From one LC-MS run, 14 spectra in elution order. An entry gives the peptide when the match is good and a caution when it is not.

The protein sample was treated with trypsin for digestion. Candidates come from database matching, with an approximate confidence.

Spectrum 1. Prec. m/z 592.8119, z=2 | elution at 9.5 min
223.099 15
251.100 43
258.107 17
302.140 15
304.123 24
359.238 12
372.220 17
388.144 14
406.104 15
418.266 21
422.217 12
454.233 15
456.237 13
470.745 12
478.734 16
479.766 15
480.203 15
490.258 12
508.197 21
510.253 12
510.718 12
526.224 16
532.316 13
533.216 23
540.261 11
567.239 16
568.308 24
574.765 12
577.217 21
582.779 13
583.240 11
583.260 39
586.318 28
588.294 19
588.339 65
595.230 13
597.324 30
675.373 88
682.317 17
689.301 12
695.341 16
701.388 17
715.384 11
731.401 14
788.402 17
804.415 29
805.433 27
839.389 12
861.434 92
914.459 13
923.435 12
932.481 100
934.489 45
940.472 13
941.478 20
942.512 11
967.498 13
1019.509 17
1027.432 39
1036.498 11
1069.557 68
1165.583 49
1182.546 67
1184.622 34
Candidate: INQQLDTKQP - 50%
Matched peaks: 372.220 = y3, 588.294 = y5, 701.388 = y6, 597.324 = b5, 1069.557 = b9, 456.237 = y4-NH3, 940.472 = y8-NH3, 470.745 = y8-NH3²⁺, 695.341 = b6-NH3, 1184.622 = precursor

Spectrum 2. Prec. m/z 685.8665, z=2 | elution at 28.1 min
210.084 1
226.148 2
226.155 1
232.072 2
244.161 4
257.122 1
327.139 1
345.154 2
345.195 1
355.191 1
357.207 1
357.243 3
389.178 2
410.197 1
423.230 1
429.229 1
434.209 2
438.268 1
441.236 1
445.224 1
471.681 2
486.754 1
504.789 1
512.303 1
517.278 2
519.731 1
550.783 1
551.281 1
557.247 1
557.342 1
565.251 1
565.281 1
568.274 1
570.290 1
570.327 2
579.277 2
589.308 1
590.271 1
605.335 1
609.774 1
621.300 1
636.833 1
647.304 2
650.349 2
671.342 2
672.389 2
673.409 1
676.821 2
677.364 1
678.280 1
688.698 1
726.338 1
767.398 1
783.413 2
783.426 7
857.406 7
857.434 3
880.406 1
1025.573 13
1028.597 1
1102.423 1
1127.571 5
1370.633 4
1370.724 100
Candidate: AC(cam)LPEKDSLLPK - 60%
Matched peaks: 244.161 = y2, 357.243 = y3, 672.389 = y6, 570.327 = y10²⁺, 650.349 = y11²⁺, 232.072 = b2, 345.154 = b3, 1127.571 = b10, 504.789 = y9-H2O²⁺, 327.139 = b3-H2O, 677.364 = precursor-NH3²⁺

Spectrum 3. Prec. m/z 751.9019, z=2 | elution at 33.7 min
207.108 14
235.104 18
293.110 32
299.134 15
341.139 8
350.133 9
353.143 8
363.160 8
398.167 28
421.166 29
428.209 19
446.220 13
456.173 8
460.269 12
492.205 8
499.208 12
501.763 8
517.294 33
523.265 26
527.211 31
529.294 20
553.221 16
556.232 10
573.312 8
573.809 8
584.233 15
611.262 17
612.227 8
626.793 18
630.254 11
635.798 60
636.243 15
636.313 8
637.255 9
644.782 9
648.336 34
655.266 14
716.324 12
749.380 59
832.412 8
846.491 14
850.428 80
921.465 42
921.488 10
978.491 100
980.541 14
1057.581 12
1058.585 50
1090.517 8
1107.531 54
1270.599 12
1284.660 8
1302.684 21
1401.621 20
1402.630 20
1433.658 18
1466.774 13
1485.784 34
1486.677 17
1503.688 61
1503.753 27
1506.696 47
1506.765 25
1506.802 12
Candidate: SLGTSPNPLISSTTK - 65%
Matched peaks: 523.265 = y5, 846.491 = y8, 1057.581 = y10, 529.294 = y10²⁺, 1302.684 = y13, 446.220 = b5, 980.541 = b10, 1284.660 = y13-H2O, 428.209 = b5-H2O, 850.428 = b9-NH3

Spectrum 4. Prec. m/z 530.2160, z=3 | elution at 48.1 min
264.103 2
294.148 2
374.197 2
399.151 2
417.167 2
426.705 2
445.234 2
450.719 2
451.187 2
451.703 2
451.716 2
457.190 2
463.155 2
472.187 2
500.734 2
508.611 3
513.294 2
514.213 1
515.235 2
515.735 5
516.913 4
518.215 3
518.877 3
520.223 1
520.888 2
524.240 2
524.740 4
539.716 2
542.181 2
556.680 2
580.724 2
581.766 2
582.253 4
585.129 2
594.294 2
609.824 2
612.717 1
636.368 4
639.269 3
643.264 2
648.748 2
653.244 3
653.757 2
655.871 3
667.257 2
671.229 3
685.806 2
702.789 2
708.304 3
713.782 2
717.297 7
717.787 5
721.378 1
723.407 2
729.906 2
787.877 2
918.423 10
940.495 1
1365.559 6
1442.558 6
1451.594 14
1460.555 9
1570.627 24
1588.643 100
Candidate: not identified

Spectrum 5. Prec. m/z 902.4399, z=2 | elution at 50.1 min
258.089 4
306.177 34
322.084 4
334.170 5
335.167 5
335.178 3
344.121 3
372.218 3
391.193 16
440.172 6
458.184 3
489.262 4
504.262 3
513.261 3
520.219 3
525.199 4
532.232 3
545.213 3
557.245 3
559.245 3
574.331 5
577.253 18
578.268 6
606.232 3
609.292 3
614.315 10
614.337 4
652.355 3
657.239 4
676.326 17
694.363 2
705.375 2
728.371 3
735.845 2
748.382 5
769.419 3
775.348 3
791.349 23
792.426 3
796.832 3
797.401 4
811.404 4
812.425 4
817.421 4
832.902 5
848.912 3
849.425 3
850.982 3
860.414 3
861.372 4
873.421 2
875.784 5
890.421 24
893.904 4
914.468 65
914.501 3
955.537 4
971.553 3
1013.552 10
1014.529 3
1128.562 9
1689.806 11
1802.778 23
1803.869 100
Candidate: (cam)-YIGADVDVPAGDIGTGAR - 40%
Matched peaks: 574.331 = y6, 817.421 = y9, 914.468 = y10, 1013.552 = y11, 1128.562 = y12, 614.315 = y13²⁺, 735.845 = y16²⁺, 334.170 = b2, 391.193 = b3, 577.253 = b5, 676.326 = b6, 791.349 = b7, 890.421 = b8, 728.371 = y8-H2O, 559.245 = b5-H2O, 306.177 = a2, 1803.869 = precursor

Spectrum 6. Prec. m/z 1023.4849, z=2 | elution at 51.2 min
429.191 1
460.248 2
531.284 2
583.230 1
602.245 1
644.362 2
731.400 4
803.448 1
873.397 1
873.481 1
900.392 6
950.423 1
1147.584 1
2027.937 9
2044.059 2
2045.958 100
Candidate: GEGDIEEGISGEAASLAANQK - 90%
Theoretical neutral mass: 2044.9549 Da
Peptide ends: one end was not made by the enzyme
Matched peaks: 460.248 = y4, 531.284 = y5, 644.362 = y6, 731.400 = y7, 873.481 = y9, 900.392 = b9, 583.230 = b6-H2O, 2045.958 = precursor

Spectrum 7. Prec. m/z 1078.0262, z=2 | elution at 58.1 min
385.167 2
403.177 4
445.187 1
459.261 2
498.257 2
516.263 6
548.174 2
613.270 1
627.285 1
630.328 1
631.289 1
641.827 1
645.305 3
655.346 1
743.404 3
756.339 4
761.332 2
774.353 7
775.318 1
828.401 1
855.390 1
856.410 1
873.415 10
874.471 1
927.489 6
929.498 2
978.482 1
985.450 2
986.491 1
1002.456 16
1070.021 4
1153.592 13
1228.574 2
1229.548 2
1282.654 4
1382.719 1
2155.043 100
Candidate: ALADIEEQEPEPSLGNGGLGR isolated at M+3 - 90%
Theoretical neutral mass: 2151.0444 Da
Matched peaks: 459.261 = y5, 630.328 = y7, 743.404 = y8, 927.489 = y10, 1153.592 = y12, 1282.654 = y13, 641.827 = y13²⁺

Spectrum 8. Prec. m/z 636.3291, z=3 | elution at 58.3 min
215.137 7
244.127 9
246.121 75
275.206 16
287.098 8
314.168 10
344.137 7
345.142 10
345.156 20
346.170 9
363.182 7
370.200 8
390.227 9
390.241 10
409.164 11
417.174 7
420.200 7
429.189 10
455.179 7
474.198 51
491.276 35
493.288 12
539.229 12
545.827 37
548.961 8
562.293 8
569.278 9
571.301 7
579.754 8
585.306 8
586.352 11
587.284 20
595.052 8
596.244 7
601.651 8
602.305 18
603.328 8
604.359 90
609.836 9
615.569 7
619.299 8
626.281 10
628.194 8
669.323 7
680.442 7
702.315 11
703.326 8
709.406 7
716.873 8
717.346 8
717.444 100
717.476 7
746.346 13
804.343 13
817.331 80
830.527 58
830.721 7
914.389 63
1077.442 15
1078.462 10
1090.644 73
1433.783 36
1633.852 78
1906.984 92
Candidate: (carb)-MEAVLDDPYILITDKK - 75%
Matched peaks: 275.206 = y2, 390.241 = y3, 491.276 = y4, 604.359 = y5, 717.444 = y6, 830.527 = y7, 1090.644 = y9, 545.827 = y9²⁺, 603.328 = y10²⁺, 1433.783 = y12, 474.198 = b4, 587.284 = b5, 702.315 = b6, 817.331 = b7, 914.389 = b8, 1077.442 = b9, 586.352 = y5-H2O, 569.278 = b5-H2O, 215.137 = IT internal, 244.127 = DK internal

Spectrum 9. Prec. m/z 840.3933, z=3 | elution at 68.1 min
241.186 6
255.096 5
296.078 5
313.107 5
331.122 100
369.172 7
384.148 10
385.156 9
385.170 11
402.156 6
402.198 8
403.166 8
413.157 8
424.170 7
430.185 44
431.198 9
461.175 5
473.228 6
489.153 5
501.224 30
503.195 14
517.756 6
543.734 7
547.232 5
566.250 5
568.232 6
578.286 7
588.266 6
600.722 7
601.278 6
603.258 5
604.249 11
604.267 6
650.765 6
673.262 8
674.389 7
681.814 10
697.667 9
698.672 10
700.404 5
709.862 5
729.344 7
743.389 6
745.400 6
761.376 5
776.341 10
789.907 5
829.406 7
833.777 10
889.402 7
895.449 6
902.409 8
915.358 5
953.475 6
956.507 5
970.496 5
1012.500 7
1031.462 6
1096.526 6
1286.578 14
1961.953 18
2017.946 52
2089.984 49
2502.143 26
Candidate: TNDVAGDGTTTATVLAQ(deam)AMVHEGMK - 80%; or TNDVAGDGTTTATVLAQAMVHEGMK isolated at M+1 - 10%
Deamidation and a 13C precursor both add about 1 Da.
Matched peaks for the leading candidate: 601.278 = y5, 902.409 = y8, 1031.462 = y9, 895.449 = y17²⁺, 1961.953 = y19, 2089.984 = y21, 331.122 = b3, 430.185 = b4, 501.224 = b5, 915.358 = b10-NH3, 1286.578 = b14-H2O, 402.198 = a4, 403.166 = AQ(deam)AM internal

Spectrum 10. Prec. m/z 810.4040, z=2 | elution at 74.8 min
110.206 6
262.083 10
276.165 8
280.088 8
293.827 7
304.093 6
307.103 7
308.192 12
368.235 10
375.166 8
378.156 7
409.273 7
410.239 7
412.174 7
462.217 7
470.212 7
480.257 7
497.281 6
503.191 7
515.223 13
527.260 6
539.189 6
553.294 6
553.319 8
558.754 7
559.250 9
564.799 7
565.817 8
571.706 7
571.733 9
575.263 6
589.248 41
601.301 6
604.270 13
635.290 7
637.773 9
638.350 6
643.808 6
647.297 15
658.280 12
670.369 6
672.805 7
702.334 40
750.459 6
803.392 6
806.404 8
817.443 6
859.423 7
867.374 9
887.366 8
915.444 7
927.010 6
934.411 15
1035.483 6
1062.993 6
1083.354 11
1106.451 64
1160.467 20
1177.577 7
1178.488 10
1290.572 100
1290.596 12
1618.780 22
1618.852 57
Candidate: NM(ox)ITGAAQMDGAILVV - 90%
Theoretical neutral mass: 1618.8059 Da
Source protein: Elongation factor Tu (tufA, P0A6N3)
Peptide ends: one end was not made by the enzyme
Matched peaks: 817.443 = y8, 262.083 = b2, 375.166 = b3, 604.270 = b6, 934.411 = b9, 1106.451 = b11, 1290.572 = b13, 515.223 = b5-H2O, 658.280 = b7-NH3, 1160.467 = b12-NH3, 304.093 = MDG internal

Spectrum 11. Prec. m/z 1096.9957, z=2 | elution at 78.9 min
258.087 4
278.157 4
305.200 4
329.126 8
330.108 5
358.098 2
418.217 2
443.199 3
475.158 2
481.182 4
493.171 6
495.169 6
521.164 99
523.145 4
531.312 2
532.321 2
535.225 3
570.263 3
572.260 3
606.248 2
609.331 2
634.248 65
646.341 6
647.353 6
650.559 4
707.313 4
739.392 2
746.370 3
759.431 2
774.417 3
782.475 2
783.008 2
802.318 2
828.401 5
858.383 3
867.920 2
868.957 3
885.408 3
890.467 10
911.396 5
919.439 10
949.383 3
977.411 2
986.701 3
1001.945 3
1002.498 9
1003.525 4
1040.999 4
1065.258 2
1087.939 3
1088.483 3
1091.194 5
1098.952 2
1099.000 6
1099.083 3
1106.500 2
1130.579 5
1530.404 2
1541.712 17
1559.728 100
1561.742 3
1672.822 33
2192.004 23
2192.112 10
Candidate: C(pyrocam)DVYLPC(cam)ATQNELDLDGVK - 35%
Matched peaks: 531.312 = y5, 646.341 = y6, 759.431 = y7, 1002.498 = y9, 1130.579 = y10, 1559.728 = y14, 1672.822 = y15, 521.164 = b4, 634.248 = b5, 1541.712 = y14-H2O, 828.401 = y15-NH3²⁺, 330.108 = a3, 493.171 = a4, 1088.483 = precursor-NH3²⁺, 329.126 = PC(cam)A internal

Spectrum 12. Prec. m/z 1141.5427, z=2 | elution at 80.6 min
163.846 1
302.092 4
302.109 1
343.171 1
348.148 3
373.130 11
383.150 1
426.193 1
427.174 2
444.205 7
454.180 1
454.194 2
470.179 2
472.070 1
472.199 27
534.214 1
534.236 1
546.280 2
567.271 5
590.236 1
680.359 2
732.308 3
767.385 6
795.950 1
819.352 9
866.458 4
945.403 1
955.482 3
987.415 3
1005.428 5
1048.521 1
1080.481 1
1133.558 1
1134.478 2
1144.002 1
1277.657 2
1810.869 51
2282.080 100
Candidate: GEDAVPYSWPWQVSLQYEK - 99%
Theoretical neutral mass: 2281.0691 Da
Peptide ends: one end was not made by the enzyme
Matched peaks: 567.271 = y4, 680.359 = y5, 767.385 = y6, 866.458 = y7, 1277.657 = y10, 1810.869 = y14, 955.482 = y15²⁺, 1048.521 = y17²⁺, 302.092 = b3, 373.130 = b4, 472.199 = b5, 732.308 = b7, 819.352 = b8, 1005.428 = b9, 454.194 = b5-H2O, 987.415 = b9-H2O, 444.205 = a5, 534.236 = PYSW internal

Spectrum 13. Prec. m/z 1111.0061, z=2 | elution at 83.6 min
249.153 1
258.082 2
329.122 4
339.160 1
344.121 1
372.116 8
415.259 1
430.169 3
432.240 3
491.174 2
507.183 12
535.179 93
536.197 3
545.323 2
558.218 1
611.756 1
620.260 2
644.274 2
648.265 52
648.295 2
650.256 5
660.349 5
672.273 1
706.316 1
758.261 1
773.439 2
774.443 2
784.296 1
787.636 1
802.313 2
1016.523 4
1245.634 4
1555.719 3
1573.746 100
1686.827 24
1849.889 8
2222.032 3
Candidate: C(pyrocam)DIYLPC(cam)ATQNELDLDAVK - 70%
Matched peaks: 432.240 = y4, 545.323 = y5, 660.349 = y6, 773.439 = y7, 1016.523 = y9, 1245.634 = y11, 1573.746 = y14, 1686.827 = y15, 1849.889 = y16, 372.116 = b3, 535.179 = b4, 648.265 = b5, 1555.719 = y14-H2O, 344.121 = a3, 672.273 = PC(cam)ATQN internal

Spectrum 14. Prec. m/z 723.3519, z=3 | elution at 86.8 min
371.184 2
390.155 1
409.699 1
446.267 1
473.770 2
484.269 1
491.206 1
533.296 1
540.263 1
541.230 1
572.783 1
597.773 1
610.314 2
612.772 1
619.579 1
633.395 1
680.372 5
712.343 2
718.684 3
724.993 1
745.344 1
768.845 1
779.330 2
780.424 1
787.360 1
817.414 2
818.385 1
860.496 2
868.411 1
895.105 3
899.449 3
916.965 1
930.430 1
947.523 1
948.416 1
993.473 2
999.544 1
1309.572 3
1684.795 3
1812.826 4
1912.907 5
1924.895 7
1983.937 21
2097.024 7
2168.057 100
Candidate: ALADLITDEELSPEYIIPK with a calcium ion in place of two protons (+37.947 Da) (unlocalised) - 90%
Matched peaks: 633.395 = y5, 473.770 = y8²⁺, 1684.795 = y14, 899.449 = y15²⁺, 1912.907 = y16, 1983.937 = y17, 2097.024 = y18, 484.269 = b5, 1309.572 = b12, 1924.895 = b17, 2168.057 = precursor